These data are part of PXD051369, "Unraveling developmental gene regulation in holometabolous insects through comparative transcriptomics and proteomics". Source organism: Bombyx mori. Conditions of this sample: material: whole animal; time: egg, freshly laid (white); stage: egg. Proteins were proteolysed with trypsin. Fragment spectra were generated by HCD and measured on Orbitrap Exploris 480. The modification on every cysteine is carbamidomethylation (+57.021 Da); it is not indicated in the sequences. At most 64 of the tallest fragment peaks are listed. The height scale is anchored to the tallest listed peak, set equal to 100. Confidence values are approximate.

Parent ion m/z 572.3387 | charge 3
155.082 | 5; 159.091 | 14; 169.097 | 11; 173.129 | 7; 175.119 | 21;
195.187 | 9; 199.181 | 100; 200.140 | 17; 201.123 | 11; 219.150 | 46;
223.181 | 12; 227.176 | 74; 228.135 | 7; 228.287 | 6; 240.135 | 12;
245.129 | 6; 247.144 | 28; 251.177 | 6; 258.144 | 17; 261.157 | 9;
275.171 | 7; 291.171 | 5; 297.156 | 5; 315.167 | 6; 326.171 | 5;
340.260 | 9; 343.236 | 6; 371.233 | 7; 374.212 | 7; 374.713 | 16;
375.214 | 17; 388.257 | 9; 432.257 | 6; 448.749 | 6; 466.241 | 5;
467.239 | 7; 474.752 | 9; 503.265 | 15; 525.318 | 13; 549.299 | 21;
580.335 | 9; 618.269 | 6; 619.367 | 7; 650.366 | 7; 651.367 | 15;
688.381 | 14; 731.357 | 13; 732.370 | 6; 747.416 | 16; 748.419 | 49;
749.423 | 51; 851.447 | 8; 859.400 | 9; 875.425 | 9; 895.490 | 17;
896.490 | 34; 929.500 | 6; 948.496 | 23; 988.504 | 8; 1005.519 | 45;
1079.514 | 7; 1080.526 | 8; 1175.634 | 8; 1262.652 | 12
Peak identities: 275.171 -> y2 | 388.257 -> y3 | 525.318 -> y4 | 688.381 -> y5 | 851.447 -> y6 | 948.496 -> y7 | 474.752 -> y7 2+ | 1005.519 -> y8 | 503.265 -> y8 2+ | 1175.634 -> y10 | 1262.652 -> y11 | 227.176 -> b2 | 340.260 -> b3 | 258.144 -> y2-NH3 | 371.233 -> y3-NH3 | 466.241 -> y7-NH3 2+ | 988.504 -> y8-NH3 | 199.181 -> a2 | 228.135 -> internal GIG | 315.167 -> internal SGIG
Peptide: LLLLSGIGPYYHLQK
Probability: 0.90
Modifications: none
Chemical formula: C83H131N19O20
Monoisotopic mass: 1713.9818 Da
Share of listed intensity explained: 40%
Backbone bonds with an ion: 11 of 14
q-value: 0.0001
Taxon: Bombyx mori
Measured neutral mass: 1713.994 Da